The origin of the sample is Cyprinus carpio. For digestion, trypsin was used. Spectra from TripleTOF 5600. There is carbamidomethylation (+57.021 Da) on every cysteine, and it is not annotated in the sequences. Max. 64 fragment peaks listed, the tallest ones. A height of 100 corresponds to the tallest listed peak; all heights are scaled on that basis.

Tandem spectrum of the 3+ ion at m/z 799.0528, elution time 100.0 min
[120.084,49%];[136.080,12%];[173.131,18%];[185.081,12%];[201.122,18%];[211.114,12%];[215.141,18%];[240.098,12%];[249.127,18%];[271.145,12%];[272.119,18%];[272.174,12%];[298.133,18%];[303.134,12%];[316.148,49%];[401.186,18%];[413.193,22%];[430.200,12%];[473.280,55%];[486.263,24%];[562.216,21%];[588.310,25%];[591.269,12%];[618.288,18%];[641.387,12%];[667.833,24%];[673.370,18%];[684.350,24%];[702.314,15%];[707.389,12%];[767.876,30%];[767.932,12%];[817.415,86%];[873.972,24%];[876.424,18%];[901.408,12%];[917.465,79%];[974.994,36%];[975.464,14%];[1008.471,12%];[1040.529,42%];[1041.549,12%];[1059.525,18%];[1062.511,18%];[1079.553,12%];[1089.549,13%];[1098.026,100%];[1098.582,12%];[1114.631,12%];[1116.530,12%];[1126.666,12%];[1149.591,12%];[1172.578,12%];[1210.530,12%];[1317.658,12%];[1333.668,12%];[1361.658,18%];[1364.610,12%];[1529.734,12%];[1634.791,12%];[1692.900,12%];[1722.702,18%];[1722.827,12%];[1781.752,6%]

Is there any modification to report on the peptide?
No modification to report.

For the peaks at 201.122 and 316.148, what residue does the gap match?
Spacing 115.026 -> aspartate (D), residue mass 115.027.

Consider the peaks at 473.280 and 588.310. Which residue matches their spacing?
The separation is 115.030, consistent with aspartate (D) at residue mass 115.027.

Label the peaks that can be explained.
y4: 473.280
y5: 588.310
y8: 1008.471
y11^2: 667.833
y13^2: 767.876
y14^2: 817.415
y15^2: 873.972
y16^2: 917.465
y17^2: 974.994
y18^2: 1040.529
y19^2: 1098.026
b2: 201.122
b3: 316.148
b5: 562.216
y11-NH3: 1317.658
a2: 173.131

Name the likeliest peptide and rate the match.
1. SLDMDSIVAEVRAQYEDIANR 99%

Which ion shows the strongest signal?
The signal at m/z 1098.026 corresponds to y19^2, namely the last 19 residues (DMDSIVAEVRAQYEDIANR), charge 2+.

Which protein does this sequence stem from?
Keratin 8 (A0A8C1QWH9), residues 673 to 693; the same sequence is also encoded elsewhere (other genes: 7).

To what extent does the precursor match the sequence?
Error -5.0 ppm vs. calculated m/z 799.0568.

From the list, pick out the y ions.
y4, y5, y8, y11, y13, y14, y15, y16, y17, y18 and y19.